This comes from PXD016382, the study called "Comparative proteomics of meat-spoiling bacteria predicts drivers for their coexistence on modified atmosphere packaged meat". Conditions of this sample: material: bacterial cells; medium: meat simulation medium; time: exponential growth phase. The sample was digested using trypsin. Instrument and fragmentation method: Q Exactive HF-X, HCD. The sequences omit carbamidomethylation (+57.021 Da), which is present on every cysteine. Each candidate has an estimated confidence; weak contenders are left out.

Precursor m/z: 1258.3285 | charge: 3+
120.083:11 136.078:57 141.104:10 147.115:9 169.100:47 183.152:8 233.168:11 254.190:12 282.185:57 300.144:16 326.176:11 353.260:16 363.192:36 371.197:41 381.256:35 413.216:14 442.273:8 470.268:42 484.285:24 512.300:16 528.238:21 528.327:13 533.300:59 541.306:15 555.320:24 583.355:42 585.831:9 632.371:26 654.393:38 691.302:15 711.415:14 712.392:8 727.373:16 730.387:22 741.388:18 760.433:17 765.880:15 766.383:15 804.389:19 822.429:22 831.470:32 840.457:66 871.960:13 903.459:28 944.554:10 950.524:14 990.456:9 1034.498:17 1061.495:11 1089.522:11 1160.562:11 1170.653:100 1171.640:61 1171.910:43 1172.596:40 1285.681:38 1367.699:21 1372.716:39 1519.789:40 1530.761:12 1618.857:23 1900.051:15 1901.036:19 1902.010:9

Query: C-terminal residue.
Residue: lysine (K).

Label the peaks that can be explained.
147.115 -> y1 +K, 363.192 -> y3 +SE, 533.300 -> y5 +GL, 632.371 -> y6 +V, 760.433 -> y7 +Q, 831.470 -> y8 +A, 944.554 -> y9 +I, 1170.653 -> y11 +PE, 585.831 -> y11^2, 1285.681 -> y12 +D, 1372.716 -> y13 +S, 1519.789 -> y14 +F, 1618.857 -> y15 +V, 1900.051 -> y18 +PAI, 950.524 -> y18^2, 371.197 -> b4, 470.268 -> b5 +V, 583.355 -> b6 +I, 654.393 -> b7 +A, 711.415 -> b8 +G, 840.457 -> b9 +E, 1367.699 -> b14, 1530.761 -> b15 +Y, 442.273 -> a5, 141.104 -> internal-PA-28, 169.100 -> internal-PA, 282.185 -> internal-PAI, 300.144 -> internal-MPA, 381.256 -> internal-PAIV, 528.238 -> internal-PSEVD, 528.327 -> internal-PAIVF, 691.302 -> internal-PSEVDY, 120.083 -> imm F, 136.078 -> imm Y

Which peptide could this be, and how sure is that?
VAAEVIAGEPSEVDYIVMPAIVFSDPEIAQVGLSEK - confident